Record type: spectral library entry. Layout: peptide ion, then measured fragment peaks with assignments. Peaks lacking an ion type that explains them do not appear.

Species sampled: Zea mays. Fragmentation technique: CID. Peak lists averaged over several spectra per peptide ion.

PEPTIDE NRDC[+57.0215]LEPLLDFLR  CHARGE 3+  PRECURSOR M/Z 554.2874
m/z 273.601 rel 9 annotation b4^2
m/z 435.267 rel 26 annotation y3
m/z 437.256 rel 24 annotation y7^2
m/z 518.202 rel 15 annotation a4
m/z 546.200 rel 54 annotation b4
m/z 550.290 rel 51 annotation y4
m/z 586.315 rel 3 annotation int(PLLDF)
m/z 631.287 rel 23 annotation a5
m/z 659.282 rel 52 annotation b5
m/z 663.372 rel 82 annotation y5
m/z 760.331 rel 11 annotation a6
m/z 776.460 rel 44 annotation y6
m/z 777.453 rel 12 annotation y6 13C
m/z 788.321 rel 97 annotation b6
m/z 873.507 rel 100 annotation y7
m/z 980.452 rel 3 annotation b8-H2O
m/z 984.526 rel 7 annotation y8-H2O
Match probability: 0.99

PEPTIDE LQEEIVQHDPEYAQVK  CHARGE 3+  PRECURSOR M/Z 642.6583
m/z 445.267 rel 8 annotation y4
m/z 500.230 rel 7 annotation b4
m/z 546.760 rel 10 annotation b9^2
m/z 604.954 rel 11 annotation y15^3
m/z 607.786 rel 9 annotation y10^2
m/z 608.291 rel 11 annotation y10^2 13C
m/z 608.338 rel 9 annotation y5
m/z 636.974 rel 16 annotation precursor-NH3^3
m/z 657.316 rel 22 annotation y11^2
m/z 713.861 rel 15 annotation y12^2
m/z 737.377 rel 7 annotation y6
m/z 778.379 rel 20 annotation y13^2
m/z 778.880 rel 22 annotation y13^2 13C
m/z 833.895 rel 11 annotation y14-H2O^2
m/z 834.423 rel 45 annotation y7
m/z 842.901 rel 100 annotation y14^2
m/z 898.416 rel 25 annotation y15-NH3^2
m/z 906.927 rel 25 annotation y15^2
m/z 949.451 rel 11 annotation y8
m/z 1086.509 rel 12 annotation y9
Match probability: 0.99

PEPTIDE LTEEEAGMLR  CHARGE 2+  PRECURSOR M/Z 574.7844
m/z 215.135 rel 5 annotation b2
m/z 231.093 rel 5 annotation int(TE)
m/z 259.087 rel 5 annotation int(EE)
m/z 288.197 rel 5 annotation y2
m/z 326.164 rel 10 annotation b3-H2O
m/z 344.176 rel 5 annotation b3
m/z 360.133 rel 7 annotation int(TEE)
m/z 370.117 rel 6 annotation int(EEE-H2O)
m/z 388.129 rel 4 annotation int(EEE)
m/z 419.236 rel 6 annotation y3
m/z 473.218 rel 6 annotation b4
m/z 476.257 rel 39 annotation y4
m/z 489.175 rel 4 annotation int(TEEE)
m/z 509.228 rel 5 annotation y9-H2O^2
m/z 518.234 rel 9 annotation y9^2
m/z 547.293 rel 56 annotation y5
m/z 565.770 rel 8 annotation precursor-H2O^2
m/z 602.257 rel 5 annotation b5
m/z 658.324 rel 6 annotation y6-H2O
m/z 676.334 rel 63 annotation y6
m/z 787.365 rel 10 annotation y7-H2O
m/z 805.375 rel 83 annotation y7
m/z 916.406 rel 13 annotation y8-H2O
m/z 934.417 rel 100 annotation y8
m/z 1017.452 rel 7 annotation y9-H2O
m/z 1035.463 rel 45 annotation y9
Match probability: 0.99

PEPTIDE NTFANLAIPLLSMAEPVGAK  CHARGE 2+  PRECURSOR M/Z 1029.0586
m/z 434.196 rel 14 annotation b4
m/z 471.284 rel 24 annotation y5
m/z 531.211 rel 8 annotation b5-NH3
m/z 548.238 rel 20 annotation b5
m/z 600.325 rel 13 annotation y6
m/z 633.326 rel 11 annotation a6
m/z 643.308 rel 9 annotation b6-H2O
m/z 644.295 rel 25 annotation b6-NH3
m/z 661.320 rel 61 annotation b6
m/z 671.364 rel 13 annotation y7
m/z 714.353 rel 18 annotation b7-H2O
m/z 715.334 rel 55 annotation b7-NH3
m/z 732.355 rel 73 annotation b7
m/z 802.406 rel 10 annotation y8
m/z 817.442 rel 11 annotation a8
m/z 827.430 rel 19 annotation b8-H2O
m/z 828.414 rel 79 annotation b8-NH3
m/z 845.439 rel 85 annotation b8
m/z 889.432 rel 20 annotation y9
m/z 1020.528 rel 13 annotation precursor-NH3^2
m/z 1115.594 rel 9 annotation y11
m/z 1212.650 rel 100 annotation y12
m/z 1325.737 rel 15 annotation y13
m/z 1396.773 rel 12 annotation y14
Match probability: 0.99